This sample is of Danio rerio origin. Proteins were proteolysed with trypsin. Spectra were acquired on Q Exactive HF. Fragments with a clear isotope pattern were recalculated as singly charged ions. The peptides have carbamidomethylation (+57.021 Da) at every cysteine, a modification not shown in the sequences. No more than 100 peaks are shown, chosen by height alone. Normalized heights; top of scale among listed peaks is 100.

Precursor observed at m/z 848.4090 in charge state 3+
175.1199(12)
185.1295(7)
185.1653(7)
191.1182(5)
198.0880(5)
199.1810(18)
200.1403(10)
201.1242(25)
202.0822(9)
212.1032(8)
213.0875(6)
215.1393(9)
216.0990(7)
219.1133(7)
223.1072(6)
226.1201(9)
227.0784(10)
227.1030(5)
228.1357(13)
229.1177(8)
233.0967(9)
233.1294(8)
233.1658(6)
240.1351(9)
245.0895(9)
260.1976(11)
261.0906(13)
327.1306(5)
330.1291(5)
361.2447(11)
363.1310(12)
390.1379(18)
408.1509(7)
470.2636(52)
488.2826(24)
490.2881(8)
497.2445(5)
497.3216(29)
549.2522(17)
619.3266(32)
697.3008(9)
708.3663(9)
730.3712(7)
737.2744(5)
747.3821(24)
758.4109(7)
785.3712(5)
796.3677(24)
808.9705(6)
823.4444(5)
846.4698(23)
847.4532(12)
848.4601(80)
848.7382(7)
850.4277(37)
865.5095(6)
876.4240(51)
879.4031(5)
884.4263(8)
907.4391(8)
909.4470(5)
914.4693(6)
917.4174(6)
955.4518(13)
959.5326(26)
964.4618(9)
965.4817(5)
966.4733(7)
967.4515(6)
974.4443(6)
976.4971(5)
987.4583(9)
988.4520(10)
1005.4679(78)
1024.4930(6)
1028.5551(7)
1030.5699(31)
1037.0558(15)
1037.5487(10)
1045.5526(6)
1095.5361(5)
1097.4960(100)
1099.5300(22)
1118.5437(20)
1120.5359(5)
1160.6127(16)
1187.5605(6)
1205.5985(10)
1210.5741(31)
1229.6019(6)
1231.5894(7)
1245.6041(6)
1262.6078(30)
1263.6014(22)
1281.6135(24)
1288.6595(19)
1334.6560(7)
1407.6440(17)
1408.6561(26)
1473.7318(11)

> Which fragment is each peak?
internal-IA = 185.1295, internal-AGS-H2O = 198.0880, internal-NL-CO = 200.1403, internal-SL = 201.1242, internal-AGS = 216.0990, internal-NL = 228.1357, internal-DI = 229.1177, a2 = 233.0967, y2 = 260.1976, b2 = 261.0906, b3 = 390.1379, y4 = 488.2826, b10^2+ = 549.2522, y5 = 619.3266, b6 = 697.3008, y6 = 747.3821, b7 = 796.3677, y7 = 876.4240, b9-H2O = 964.4618, y8-H2O = 987.4583, y8-NH3 = 988.4520, y8 = 1005.4679, b10 = 1097.4960, y9 = 1118.5437, y10-H2O = 1187.5605, y10 = 1205.5985, b11 = 1210.5741, y11 = 1262.6078, y11 isotope = 1263.6014, b12 = 1281.6135, b14-H2O = 1407.6440, b14-H2O isotope = 1408.6561

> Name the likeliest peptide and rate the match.
MEEIGHVSVDIAGSLEEQMNNLK
How sure: confident, 99%
Other contenders: none close